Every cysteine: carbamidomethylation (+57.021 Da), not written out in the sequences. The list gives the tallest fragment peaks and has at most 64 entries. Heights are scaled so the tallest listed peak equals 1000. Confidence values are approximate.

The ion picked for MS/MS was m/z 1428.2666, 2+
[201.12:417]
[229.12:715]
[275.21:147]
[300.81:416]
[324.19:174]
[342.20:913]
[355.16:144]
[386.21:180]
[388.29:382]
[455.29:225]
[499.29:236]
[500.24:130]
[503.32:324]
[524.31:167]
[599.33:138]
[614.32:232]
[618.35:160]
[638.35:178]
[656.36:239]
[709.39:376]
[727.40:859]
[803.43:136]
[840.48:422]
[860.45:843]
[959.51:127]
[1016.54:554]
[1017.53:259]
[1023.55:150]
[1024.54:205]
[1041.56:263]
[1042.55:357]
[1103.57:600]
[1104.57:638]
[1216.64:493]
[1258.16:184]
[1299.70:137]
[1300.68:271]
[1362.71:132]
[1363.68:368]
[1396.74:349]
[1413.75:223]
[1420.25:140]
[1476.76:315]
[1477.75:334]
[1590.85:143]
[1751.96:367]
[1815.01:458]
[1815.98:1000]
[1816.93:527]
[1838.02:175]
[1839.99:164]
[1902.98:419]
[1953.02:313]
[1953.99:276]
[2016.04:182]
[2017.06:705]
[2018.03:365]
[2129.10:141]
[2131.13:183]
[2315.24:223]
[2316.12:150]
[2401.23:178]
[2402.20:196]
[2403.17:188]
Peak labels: y2 +KK at 275.21, y3 +L at 388.29, y4 +D at 503.32, y5 +D at 618.35, y7 +NA at 803.43, y8 +G at 860.45, y9 +V at 959.51, y10 +G at 1016.54, y11 +S at 1103.57, y12 +L at 1216.64, y13 +M(+15.99) at 1363.68, y14 +L at 1476.76, y19 at 2016.04, y20 +I at 2129.10, y24 at 2401.23, b2 +EV at 229.12, b3 +I at 342.20, b4 +L at 455.29, b7 +SGG at 656.36, b8 +A at 727.40, b9 +I at 840.48, b11 +NS at 1041.56, b18 at 1839.99, b3-H2O at 324.19, b5-H2O at 524.31, b7-H2O at 638.35, b8-H2O at 709.39, b11-H2O at 1023.55, b11-NH3 at 1024.54, b14-NH3 at 1362.71, a2 at 201.12, int. AINS at 386.21, y11 M+1 at 1104.57
Proposed sequence: EVILSGGAINSPQLLM(+15.99)LSGVGNADDLKK
ID confidence: 99%
Mods: oxidation on M16
Formula: C123H211N33O42S
Calculated mass: 2854.5110 Da
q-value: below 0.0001
Order taken from the database: E1-V2, S5-G7, N10-S11, P12-L14, N22-A23

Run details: Species sampled: Rattus norvegicus. Liver homogenized in sodium deoxycholate buffer, reduced/alkylated (TCEP, chloroacetamide), trypsin digested, SDB-RPS StageTip cleanup; nanoLC C18 120 min gradient, Q Exactive HF-X DDA top20 HCD positive mode; MaxQuant LFQ. Sample conditions: strain: Sprague-Dawley; material: liver; treatment: none (standard diet alone); dose: 0 mg/kg body weight; medium: standard diet; time: 12 weeks. Digestion of the proteins employed trypsin. The fragmentation method was HCD.